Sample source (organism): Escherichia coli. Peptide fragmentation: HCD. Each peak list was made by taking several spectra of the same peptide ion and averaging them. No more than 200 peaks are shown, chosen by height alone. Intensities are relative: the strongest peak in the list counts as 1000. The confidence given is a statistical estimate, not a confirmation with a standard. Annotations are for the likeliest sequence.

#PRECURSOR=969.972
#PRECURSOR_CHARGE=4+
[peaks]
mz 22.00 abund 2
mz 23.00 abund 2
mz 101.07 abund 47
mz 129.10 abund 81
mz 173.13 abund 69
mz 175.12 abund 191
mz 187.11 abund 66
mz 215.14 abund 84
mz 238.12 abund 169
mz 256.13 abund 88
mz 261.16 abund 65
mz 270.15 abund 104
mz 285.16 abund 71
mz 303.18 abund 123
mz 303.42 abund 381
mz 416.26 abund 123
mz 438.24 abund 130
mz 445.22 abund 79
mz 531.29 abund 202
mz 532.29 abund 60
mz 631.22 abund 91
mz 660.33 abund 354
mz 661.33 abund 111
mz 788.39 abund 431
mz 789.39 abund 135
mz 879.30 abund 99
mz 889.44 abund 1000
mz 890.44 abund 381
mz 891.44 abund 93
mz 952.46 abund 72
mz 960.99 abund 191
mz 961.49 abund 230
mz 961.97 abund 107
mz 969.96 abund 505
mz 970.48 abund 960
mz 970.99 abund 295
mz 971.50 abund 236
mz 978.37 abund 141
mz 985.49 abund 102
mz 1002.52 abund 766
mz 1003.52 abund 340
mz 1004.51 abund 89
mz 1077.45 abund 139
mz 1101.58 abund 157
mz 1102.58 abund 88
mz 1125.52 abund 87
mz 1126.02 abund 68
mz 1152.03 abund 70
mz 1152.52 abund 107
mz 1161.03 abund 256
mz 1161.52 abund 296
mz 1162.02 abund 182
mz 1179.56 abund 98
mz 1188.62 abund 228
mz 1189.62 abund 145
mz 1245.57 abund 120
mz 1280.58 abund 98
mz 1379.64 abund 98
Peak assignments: y1 = 175.12; y2 = 303.18; y3 = 416.26; y4 = 531.29; y5 = 660.33; y6 = 788.39; y7 = 889.44; y7++ = 445.22; y8 = 1002.52; y9 = 1101.58; y10 = 1188.62; b6 = 631.22; b8 = 879.30; b9 = 978.37; b10 = 1077.45; b21++ = 1125.52; b22++ = 1161.03; y8-NH3 = 985.49; b22-H2O++ = 1152.03; b27-H2O++ = 1379.64; a2 = 187.11; p++++ = 969.96; int IT = 215.14; int PAS-H2O = 238.12; int PAS = 256.13; imm Q = 101.07; y4 13C = 532.29; y5 13C = 661.33; y6 13C = 789.39; y7 13C = 890.44; y7 13C2 = 891.44; y8 13C = 1003.52; y8 13C2 = 1004.51; y9 13C = 1102.58; b21++ 13C = 1126.02; b22-H2O++ 13C = 1152.52; b22++ 13C = 1161.52; b22++ 13C2 = 1162.02; y10 13C = 1189.62
Candidates:
1. VDDDGETM[Oxidation]VVTASSVEQNLKDAPASISVITQEDLQR [strong]
PTMs: oxidation on M8
Molecular formula: C160H266N44O65S
Intensity explained: 70%
Protein's organism: Escherichia coli